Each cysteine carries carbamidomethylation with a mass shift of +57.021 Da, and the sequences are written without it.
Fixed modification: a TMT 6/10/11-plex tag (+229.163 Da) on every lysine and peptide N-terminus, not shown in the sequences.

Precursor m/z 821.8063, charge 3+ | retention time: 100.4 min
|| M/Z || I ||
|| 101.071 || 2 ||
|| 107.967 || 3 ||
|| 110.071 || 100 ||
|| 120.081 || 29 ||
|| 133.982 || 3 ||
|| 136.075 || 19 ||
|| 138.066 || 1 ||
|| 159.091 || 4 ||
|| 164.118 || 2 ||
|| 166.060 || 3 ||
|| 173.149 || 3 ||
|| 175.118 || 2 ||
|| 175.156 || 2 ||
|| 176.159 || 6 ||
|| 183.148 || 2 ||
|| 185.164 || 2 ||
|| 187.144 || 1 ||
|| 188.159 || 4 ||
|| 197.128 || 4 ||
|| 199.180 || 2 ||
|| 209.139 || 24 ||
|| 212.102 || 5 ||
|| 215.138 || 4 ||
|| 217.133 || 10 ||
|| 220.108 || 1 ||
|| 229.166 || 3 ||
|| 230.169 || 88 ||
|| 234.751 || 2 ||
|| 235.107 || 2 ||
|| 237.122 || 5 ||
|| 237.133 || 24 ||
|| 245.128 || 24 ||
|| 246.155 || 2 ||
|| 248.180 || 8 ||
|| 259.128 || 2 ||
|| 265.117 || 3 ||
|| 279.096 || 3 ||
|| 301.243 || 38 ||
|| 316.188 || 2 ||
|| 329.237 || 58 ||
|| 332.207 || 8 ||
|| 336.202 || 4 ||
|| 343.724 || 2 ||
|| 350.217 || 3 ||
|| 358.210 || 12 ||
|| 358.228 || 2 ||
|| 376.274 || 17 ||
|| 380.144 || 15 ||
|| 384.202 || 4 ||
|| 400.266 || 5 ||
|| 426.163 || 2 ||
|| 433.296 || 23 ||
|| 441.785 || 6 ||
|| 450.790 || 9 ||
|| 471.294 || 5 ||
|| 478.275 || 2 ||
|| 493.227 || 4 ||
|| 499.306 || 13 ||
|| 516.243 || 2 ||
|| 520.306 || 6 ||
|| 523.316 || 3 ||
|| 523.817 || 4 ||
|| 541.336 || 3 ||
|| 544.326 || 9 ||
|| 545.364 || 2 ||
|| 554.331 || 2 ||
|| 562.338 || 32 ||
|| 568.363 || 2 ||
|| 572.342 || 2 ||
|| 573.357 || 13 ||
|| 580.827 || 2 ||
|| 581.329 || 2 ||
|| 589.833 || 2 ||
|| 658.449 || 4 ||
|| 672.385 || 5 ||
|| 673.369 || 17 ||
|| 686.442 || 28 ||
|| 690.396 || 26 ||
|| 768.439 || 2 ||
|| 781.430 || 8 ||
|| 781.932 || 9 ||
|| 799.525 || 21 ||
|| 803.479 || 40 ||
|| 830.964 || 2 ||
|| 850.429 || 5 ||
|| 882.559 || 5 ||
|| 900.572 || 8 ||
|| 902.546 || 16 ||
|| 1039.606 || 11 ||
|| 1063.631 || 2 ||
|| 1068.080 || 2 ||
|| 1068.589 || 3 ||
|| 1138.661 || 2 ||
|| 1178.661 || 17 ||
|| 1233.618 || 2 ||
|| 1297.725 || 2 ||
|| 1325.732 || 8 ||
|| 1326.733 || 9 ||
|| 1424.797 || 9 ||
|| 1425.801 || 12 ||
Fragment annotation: 101.071 imm Q, 110.071 imm H, 120.081 imm F, 136.075 imm Y, 187.144 int LT-CO, 197.128 int LT-H2O, 209.139 int VH-CO, 215.138 int LT, 217.133 int PF-CO, 230.169 whole tag, 237.122 int TY-CO, 237.133 int VH, 245.128 int PF, 265.117 int TY, 279.096 int YD, 301.243 a1, 329.237 b1, 336.202 int VHV, 350.217 int HVI, 358.210 int PFI, 376.274 y1, 380.144 int TYD, 384.202 int FVH, 426.163 int YDF, 433.296 y2, 471.294 int PFIL, 478.275 int HVIQ, 493.227 int LTYD, 520.306 y7(2+), 544.326 y3-H2O, 545.364 a3, 562.338 y3, 572.342 int PFILT, 573.357 b3, 658.449 a4, 672.385 y4-H2O, 673.369 y4-NH3, 686.442 b4, 690.396 y4, 781.430 b11(2+), 781.932 b11(2+) M+1, 799.525 b5, 803.479 y5, 830.964 b12(2+), 882.559 b6-H2O, 900.572 b6, 902.546 y6, 1039.606 y7, 1063.631 b7, 1068.080 y16(2+), 1068.589 y16(2+) M+1, 1178.661 b8, 1325.732 b9, 1326.733 b9 M+1, 1424.797 b10, 1425.801 b10 M+1
Assignment: VPFILTYDFVHVIQQ[Deamidated]GK (secure)
Calculated monoisotopic mass: 2462.3979 Da | Precursor error: -0.3 ppm | Explained intensity: 85% | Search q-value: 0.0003 | Observed mass: 2462.397 Da

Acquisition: Taxon: Mus musculus. Conditions of this sample: material: CD4+ T cell blasts; extract: streptavidin affinity purification; mixed: p110δ-AviTag vs control pull-down, unstimulated vs TCR-stimulated. Proteolytic enzyme: trypsin. Mass spectrometer Q Exactive Plus, fragmentation HCD.